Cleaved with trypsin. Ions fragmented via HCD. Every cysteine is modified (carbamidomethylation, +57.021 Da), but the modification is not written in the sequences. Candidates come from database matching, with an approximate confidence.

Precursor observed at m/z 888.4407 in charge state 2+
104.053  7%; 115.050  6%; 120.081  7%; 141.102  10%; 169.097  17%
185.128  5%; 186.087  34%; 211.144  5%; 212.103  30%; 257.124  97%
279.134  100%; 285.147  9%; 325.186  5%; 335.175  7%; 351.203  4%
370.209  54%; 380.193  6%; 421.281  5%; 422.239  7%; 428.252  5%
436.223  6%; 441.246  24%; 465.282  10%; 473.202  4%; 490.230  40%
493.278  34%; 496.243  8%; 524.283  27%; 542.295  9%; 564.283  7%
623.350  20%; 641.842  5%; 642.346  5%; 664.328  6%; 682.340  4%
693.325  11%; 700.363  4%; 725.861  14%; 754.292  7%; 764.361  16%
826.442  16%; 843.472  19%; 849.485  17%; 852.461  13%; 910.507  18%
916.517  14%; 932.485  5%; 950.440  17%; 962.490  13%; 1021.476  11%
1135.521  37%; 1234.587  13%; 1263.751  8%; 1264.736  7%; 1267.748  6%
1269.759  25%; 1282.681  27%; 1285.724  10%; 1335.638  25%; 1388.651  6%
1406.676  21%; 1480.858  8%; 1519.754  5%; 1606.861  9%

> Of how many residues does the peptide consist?
17 residues long.

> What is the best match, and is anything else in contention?
(carb)-AAALATVNAWAEQTGMK
ID confidence: almost certain

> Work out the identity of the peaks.
104.053 imm M, 115.050 b_1, 185.128 internal AL, 186.087 b_2, 257.124 b_3, 335.175 y_3, 370.209 b_4, 436.223 y_4, 441.246 b_5, 524.283 b_6-H2O, 542.295 b_6, 564.283 y_5, 623.350 b_7-H2O, 693.325 y_6, 764.361 y_7, 826.442 b_9, 950.440 y_8, 1021.476 y_9, 1135.521 y_10, 1234.587 y_11, 1335.638 y_12, 1388.651 y_13-H2O, 1406.676 y_13, 1519.754 y_14

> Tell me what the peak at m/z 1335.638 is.
The ion observed at m/z 1335.638 is y_12. It represents the last 12 residues (TVNAWAEQTGMK), charge 1+.

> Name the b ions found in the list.
b1, b2, b3, b4, b5, b6 and b9.